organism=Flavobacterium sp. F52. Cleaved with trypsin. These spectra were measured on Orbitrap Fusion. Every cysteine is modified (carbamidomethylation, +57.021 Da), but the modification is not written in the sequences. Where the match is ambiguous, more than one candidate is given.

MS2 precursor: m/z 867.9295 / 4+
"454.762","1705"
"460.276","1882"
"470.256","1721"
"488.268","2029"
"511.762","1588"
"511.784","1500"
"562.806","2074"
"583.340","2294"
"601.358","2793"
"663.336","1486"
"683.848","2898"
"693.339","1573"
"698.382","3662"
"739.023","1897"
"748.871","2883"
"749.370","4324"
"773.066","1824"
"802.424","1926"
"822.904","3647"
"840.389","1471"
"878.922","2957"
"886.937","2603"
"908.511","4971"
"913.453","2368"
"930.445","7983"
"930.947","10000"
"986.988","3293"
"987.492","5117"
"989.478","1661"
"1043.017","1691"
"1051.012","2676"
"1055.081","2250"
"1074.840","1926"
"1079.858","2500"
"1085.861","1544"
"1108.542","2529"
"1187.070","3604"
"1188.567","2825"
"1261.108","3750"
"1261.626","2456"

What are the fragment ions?
454.76 is y8^2; 460.28 is a5; 470.26 is b5-H2O; 488.27 is b5; 511.78 is y9^2; 583.34 is b6-H2O; 601.36 is b6; 683.85 is y12^2; 698.38 is y6; 739.02 is y19^3; 749.37 is y13^2; 802.42 is b8; 822.90 is y14^2; 886.94 is y15^2; 908.51 is y8; 930.45 is y16^2; 930.95 is y16^2 iso1; 986.99 is y17^2; 987.49 is y17^2 iso1; 1051.01 is y18^2; 1187.07 is y21^2

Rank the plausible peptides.
TLSSVINSFFGTNQLSQFMDQTNPLAEITHK (firm)